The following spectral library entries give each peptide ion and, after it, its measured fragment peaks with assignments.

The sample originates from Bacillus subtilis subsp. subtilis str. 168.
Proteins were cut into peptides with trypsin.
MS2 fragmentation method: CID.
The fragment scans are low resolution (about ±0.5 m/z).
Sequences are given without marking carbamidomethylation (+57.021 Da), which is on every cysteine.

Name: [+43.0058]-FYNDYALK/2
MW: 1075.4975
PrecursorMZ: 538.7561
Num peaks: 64
163.1 3 a1
191.0 6 b1
201.2 3
281.1 10
282.1 12
283.0 17
311.2 3
331.5 3
339.2 3
354.2 4 b2
361.3 8
425.4 3
426.6 3
438.8 9
458.3 7
460.4 8
468.1 4 b3
486.3 13
494.4 7 y4
495.4 3 y4 M+1
499.1 3
503.3 3
504.5 5
505.1 23
506.1 5
508.0 3
508.8 12
510.3 5
511.5 3
514.4 3
516.1 5
517.2 100
518.1 4
520.4 8
521.2 40
522.2 7
524.0 10
524.7 7
528.3 4
529.6 17 precursor-H2O^2
530.3 7
573.4 30
583.2 4 b4
599.2 8
609.3 8 y5
611.9 3
617.3 3
668.8 3
685.1 3
687.2 3
698.4 5
706.5 3
712.8 3
713.5 3
720.6 7
723.4 20 y6
777.5 18
817.2 4
869.4 7
874.5 3
875.6 5
876.7 6
886.5 35 y7
930.5 6 b7
Confidence in the match: highly likely, 90%